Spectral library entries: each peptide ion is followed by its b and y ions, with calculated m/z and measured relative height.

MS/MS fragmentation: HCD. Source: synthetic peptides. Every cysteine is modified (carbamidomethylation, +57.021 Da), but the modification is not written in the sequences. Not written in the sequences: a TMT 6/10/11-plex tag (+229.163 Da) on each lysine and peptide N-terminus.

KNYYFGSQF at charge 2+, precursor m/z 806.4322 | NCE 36
-----
"166.086","10" [y1]
"294.145","8" [y2]
"381.177","2" [y3]
"438.198","1" [y4]
"514.302","100" [b4^2]
"585.267","2" [y5]
"587.428","25" [b1]
"587.837","56" [b5^2]
"616.347","76" [b6^2]
"659.863","53" [b7^2]
"723.893","22" [b8^2]
"864.534","31" [b3]
"1027.598","29" [b4]
"1174.666","12" [b5]
"1231.688","13" [b6]
"1318.720","8" [b7]
-----

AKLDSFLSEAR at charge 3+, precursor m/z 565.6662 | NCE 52
-----
"175.119","88" [y1]
"246.156","89" [y2]
"301.207","25" [b1]
"329.736","12" [b2^2]
"375.199","4" [y3]
"386.278","6" [b3^2]
"443.792","100" [b4^2]
"462.231","9" [y4]
"487.308","31" [b5^2]
"560.842","11" [b6^2]
"575.315","6" [y5]
"658.465","3" [b2]
"722.383","3" [y6]
"809.415","23" [y7]
"886.576","6" [b4]
"924.442","2" [y8]
-----

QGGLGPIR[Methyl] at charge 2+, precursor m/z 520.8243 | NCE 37
-----
"189.135","100" [y1]
"302.219","8" [y2]
"358.229","27" [b1]
"399.271","4" [y3]
"415.250","5" [b2]
"456.293","11" [y4]
"472.272","23" [b3]
"569.377","3" [y5]
"585.356","24" [b4]
"626.398","7" [y6]
"642.377","94" [b5]
"683.420","36" [y7]
"739.430","7" [b6]
"852.514","21" [b7]
-----

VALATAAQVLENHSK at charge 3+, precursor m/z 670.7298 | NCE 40
-----
"300.687","17" [y3^2]
"329.239","22" [b1]
"357.708","7" [y4^2]
"376.276","44" [y1]
"400.276","29" [b2]
"422.230","3" [y5^2]
"463.308","100" [y2]
"478.772","6" [y6^2]
"513.360","41" [b3]
"528.306","4" [y7^2]
"584.397","55" [b4]
"592.335","1" [y8^2]
"600.367","35" [y3]
"685.445","63" [b5]
"714.410","29" [y4]
"756.482","61" [b6]
"827.519","60" [b7]
"843.452","27" [y5]
"955.577","41" [b8]
"956.536","34" [y6]
"1054.646","10" [b9]
"1055.605","11" [y7]
"1183.663","2" [y8]
"1254.700","2" [y9]
"1296.772","2" [b11]
"1410.815","1" [b12]
-----

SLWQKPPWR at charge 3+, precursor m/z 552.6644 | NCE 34
-----
"175.119","47" [y1]
"278.156","3" [y4^2]
"317.202","19" [b1]
"361.198","2" [y2]
"430.286","22" [b2]
"456.784","5" [y5^2]
"458.251","7" [y3]
"520.814","7" [y6^2]
"551.345","100" [b5^2]
"555.304","51" [y4]
"599.871","8" [b6^2]
"613.853","12" [y7^2]
"616.366","17" [b3]
"670.395","12" [y8^2]
"741.437","19" [b8^2]
"744.424","14" [b4]
"912.562","7" [y5]
"1040.620","5" [y6]
"1101.682","3" [b5]
"1226.700","3" [y7]
-----

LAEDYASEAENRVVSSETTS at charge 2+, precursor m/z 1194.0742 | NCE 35
-----
"207.098","4" [y2]
"343.254","52" [b1]
"414.291","25" [b2]
"543.334","26" [b3]
"658.361","100" [b4]
"789.883","16" [b12^2]
"821.424","23" [b5]
"839.418","4" [b13^2]
"888.952","16" [b14^2]
"892.461","28" [b6]
"932.468","13" [b15^2]
"965.490","6" [y9]
"975.984","6" [b16^2]
"979.493","14" [b7]
"1040.505","38" [b17^2]
"1079.533","30" [y10]
"1091.029","13" [b18^2]
"1108.536","25" [b8]
"1141.553","11" [b19^2]
"1179.573","18" [b9]
"1208.575","4" [y11]
"1279.612","23" [y12]
"1308.616","18" [b10]
"1408.655","5" [y13]
"1422.659","4" [b11]
"1495.687","14" [y14]
"1566.724","10" [y15]
"1729.787","26" [y16]
"1844.814","6" [y17]
-----

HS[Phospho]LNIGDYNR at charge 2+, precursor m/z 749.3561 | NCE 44
-----
"175.119","76" [y1]
"289.162","10" [y2]
"367.229","37" [b1]
"452.225","100" [y3]
"567.252","5" [y4]
"624.274","12" [y5]
"737.358","6" [y6]
"851.401","4" [y7]
"964.485","7" [y8]
-----

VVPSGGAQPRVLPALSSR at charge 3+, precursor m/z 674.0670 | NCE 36
-----
"175.119","24" [y1]
"262.151","3" [y2]
"315.682","3" [y6^2]
"329.239","52" [b1]
"349.183","3" [y3]
"428.307","49" [b2]
"462.267","2" [y4]
"533.304","2" [y5]
"548.335","10" [y10^2]
"589.846","8" [b10^2]
"612.392","4" [b4]
"630.357","26" [y6]
"639.380","6" [b11^2]
"647.883","1" [y12^2]
"669.413","5" [b5]
"676.394","2" [y13^2]
"695.922","16" [b12^2]
"704.905","4" [y14^2]
"726.435","19" [b6]
"743.441","12" [y7]
"744.448","5" [b13^2]
"748.421","5" [y15^2]
"779.967","27" [b14^2]
"796.947","100" [y16^2]
"836.509","16" [b15^2]
"842.509","13" [y8]
"846.481","56" [y17^2]
"880.025","11" [b16^2]
"923.541","15" [b17^2]
"925.530","17" [b8]
-----

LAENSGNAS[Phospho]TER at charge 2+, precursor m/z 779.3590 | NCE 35
-----
"175.119","100" [y1]
"304.162","13" [y2]
"343.254","76" [b1]
"405.209","22" [y3]
"414.291","28" [b2]
"543.334","40" [b3]
"657.377","25" [b4]
"744.409","15" [b5]
"801.430","8" [b6]
"915.473","22" [b7]
"986.510","10" [b8]
-----

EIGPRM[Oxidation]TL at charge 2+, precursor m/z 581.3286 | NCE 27
-----
"233.150","36" [y2]
"359.213","97" [b1]
"380.185","21" [y3]
"391.740","100" [b5^2]
"465.257","44" [b6^2]
"472.297","54" [b2]
"515.781","44" [b7^2]
"529.318","44" [b3]
"690.360","41" [y6]
"782.472","23" [b5]
"803.444","49" [y7]
-----

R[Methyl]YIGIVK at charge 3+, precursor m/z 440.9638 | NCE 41
-----
"200.647","19" [b1^2]
"282.179","9" [b2^2]
"338.721","4" [b3^2]
"367.232","28" [b4^2]
"376.276","100" [y1]
"400.287","9" [b1]
"423.774","11" [b5^2]
"473.308","4" [b6^2]
"475.344","87" [y2]
"563.350","3" [b2]
"588.428","9" [y3]
"645.450","25" [y4]
"676.434","3" [b3]
"733.456","18" [b4]
"758.534","5" [y5]
"846.540","11" [b5]
"921.597","3" [y6]
"945.608","3" [b6]
-----

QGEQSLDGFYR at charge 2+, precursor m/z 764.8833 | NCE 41
-----
"175.119","44" [y1]
"338.182","8" [y2]
"358.229","21" [b1]
"415.250","11" [b2]
"485.251","3" [y3]
"542.272","100" [y4]
"544.293","26" [b3]
"657.299","4" [y5]
"672.351","18" [b4]
"759.383","16" [b5]
"770.383","2" [y6]
"857.415","3" [y7]
"872.468","3" [b6]
"985.474","4" [y8]
"987.494","12" [b7]
"1044.516","8" [b8]
"1171.538","5" [y10]
-----

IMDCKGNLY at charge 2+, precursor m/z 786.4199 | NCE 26
-----
"343.254","24" [b1]
"474.295","10" [b2]
"553.809","12" [b5^2]
"582.320","7" [b6^2]
"589.322","74" [b3]
"639.341","44" [b7^2]
"695.883","100" [b8^2]
"749.352","2" [b4]
"823.488","4" [y5]
"983.518","68" [y6]
"1098.545","14" [y7]
"1229.586","31" [y8]
-----

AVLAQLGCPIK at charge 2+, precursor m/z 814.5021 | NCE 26
-----
"301.207","31" [b1]
"376.276","72" [y1]
"400.276","59" [b2]
"489.360","5" [y2]
"513.360","52" [b3]
"584.397","52" [b4]
"586.413","85" [y3]
"664.402","6" [y10^2]
"712.456","55" [b5]
"746.443","28" [y4]
"803.465","100" [y5]
"825.540","72" [b6]
"882.561","24" [b7]
"916.549","49" [y6]
"1042.592","64" [b8]
"1044.607","40" [y7]
"1115.644","51" [y8]
"1228.729","45" [y9]
"1252.729","61" [b10]
"1327.797","22" [y10]
-----